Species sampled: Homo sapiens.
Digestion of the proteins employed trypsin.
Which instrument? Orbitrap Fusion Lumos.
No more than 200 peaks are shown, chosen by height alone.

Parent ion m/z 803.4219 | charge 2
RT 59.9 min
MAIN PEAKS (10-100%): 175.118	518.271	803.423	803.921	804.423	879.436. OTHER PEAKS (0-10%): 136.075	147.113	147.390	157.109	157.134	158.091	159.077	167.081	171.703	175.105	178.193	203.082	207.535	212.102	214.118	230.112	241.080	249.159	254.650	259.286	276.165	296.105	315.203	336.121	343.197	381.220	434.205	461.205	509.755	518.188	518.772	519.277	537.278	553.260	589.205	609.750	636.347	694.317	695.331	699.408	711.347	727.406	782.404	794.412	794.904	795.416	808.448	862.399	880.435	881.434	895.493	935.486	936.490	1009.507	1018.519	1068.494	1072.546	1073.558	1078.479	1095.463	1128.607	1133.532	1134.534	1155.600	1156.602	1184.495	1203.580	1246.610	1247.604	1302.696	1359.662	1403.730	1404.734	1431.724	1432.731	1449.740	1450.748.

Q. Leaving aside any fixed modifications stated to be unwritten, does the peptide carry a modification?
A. No, there is none to report.

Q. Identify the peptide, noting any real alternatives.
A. ASALIDRPAPYFER 0.99

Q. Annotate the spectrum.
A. imm Y at 136.075; y1-H2O at 157.109; y1-NH3 at 158.091; b2 at 159.077; y1 at 175.118; b3-H2O at 212.102; b3 at 230.112; a4 at 315.203; b4 at 343.197; y3-NH3 at 434.205; y8-NH3++ at 509.755; y8++ at 518.271; y8++ isotope at 518.772; y8++ 2nd isotope at 519.277; y5-NH3 at 694.317; y5 at 711.347; b7 at 727.406; prec-H2O++ at 794.412; prec-NH3++ at 794.904; prec++ at 803.423; prec++ isotope at 803.921; prec++ 2nd isotope at 804.423; y7-NH3 at 862.399; y7 at 879.436; y7 isotope at 880.435; y7 2nd isotope at 881.434; b9 at 895.493; y8-NH3 at 1018.519; y9-NH3 at 1133.532; y9-NH3 isotope at 1134.534; b11 at 1155.600; b11 isotope at 1156.602; y10-NH3 at 1246.610; y10-NH3 isotope at 1247.604; b12 at 1302.696; a13 at 1403.730; a13 isotope at 1404.734; b13 at 1431.724; b13 isotope at 1432.731

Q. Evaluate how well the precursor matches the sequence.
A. The calculated value is m/z 803.4228, and the resulting error is -1.1 ppm.

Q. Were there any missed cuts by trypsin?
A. No site was missed.